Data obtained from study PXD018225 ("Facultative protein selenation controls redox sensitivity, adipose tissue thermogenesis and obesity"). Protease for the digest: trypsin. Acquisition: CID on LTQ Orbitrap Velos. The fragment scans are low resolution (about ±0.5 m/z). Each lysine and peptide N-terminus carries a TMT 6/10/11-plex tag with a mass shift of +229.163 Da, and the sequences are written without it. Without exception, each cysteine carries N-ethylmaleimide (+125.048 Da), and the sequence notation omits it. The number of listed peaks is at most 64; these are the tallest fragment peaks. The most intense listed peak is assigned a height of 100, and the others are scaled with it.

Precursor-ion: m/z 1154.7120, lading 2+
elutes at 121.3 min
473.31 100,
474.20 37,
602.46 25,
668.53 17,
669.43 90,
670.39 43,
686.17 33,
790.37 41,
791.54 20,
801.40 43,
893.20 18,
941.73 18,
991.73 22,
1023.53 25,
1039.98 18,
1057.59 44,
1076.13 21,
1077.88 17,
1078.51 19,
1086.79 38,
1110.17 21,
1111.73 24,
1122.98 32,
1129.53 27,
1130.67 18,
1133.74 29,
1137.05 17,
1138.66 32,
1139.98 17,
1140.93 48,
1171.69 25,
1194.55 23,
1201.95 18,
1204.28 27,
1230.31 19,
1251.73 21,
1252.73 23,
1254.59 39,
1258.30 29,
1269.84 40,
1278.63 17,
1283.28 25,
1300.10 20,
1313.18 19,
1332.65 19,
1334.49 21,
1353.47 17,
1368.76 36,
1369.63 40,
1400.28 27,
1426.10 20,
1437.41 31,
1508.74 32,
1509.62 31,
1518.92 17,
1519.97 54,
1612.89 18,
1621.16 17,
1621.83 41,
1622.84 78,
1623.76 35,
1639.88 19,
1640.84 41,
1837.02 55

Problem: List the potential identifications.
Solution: QMLSTPGIIVVGTIPVPK
How sure: confident, 99%

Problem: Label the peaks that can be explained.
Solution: 473.31 = y2 | 474.20 = y2 isotope | 602.46 = b3 | 669.43 = y4 | 670.39 = y4 isotope | 790.37 = b5 | 791.54 = b5 isotope | 1057.59 = b8 | 1138.66 = y9 | 1251.73 = y10 or b10-H2O | 1252.73 = b10-NH3 | 1269.84 = b10 | 1368.76 = b11 | 1518.92 = y13 | 1639.88 = b14

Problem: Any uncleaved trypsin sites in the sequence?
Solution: The peptide contains none.